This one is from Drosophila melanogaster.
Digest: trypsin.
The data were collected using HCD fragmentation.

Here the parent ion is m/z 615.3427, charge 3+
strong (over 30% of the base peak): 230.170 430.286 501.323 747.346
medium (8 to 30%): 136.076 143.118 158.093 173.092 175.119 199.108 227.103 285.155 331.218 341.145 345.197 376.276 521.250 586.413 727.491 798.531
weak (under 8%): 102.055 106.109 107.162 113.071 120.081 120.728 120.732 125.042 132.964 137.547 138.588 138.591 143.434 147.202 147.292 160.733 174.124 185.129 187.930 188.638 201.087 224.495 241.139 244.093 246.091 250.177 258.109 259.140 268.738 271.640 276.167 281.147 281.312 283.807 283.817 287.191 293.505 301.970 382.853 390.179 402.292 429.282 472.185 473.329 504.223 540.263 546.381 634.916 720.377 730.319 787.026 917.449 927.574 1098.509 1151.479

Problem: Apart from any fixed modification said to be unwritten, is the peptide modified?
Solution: Yes, it is modified: a TMT 6/10/11-plex tag on the N-terminus.

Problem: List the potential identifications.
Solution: (+229.16)-TVAIIAEGIPENMTR
How sure: 99%

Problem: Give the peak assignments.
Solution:
175.119  y1+
276.167  y2+
138.588  y2++
521.250  y4+
747.346  y6+
917.449  y8+
331.218  b1+
430.286  b2+
501.323  b3+
727.491  b5+
798.531  b6+
927.574  b7+
158.093  y1-NH3+
259.140  y2-NH3+
390.179  y3-NH3+
504.223  y4-NH3+
730.319  y6-NH3+
402.292  a2+
473.329  a3+
173.092  internal AE-CO
185.129  internal AI
199.108  internal PE-CO
201.087  internal AE
227.103  internal PE
244.093  internal EN
246.091  internal NM
258.109  internal AEG
341.145  internal PEN
472.185  internal PENM
102.055  Imm-E
230.170  whole tag

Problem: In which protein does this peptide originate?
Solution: ATP-citrate synthase (Q6AWP8), residues 605 to 619 (shared; other genes: 1).

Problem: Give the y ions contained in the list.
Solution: y1, y2, y4, y6 and y8.

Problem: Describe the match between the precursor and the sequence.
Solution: -0.7 ppm, based on a calculated m/z of 615.3432.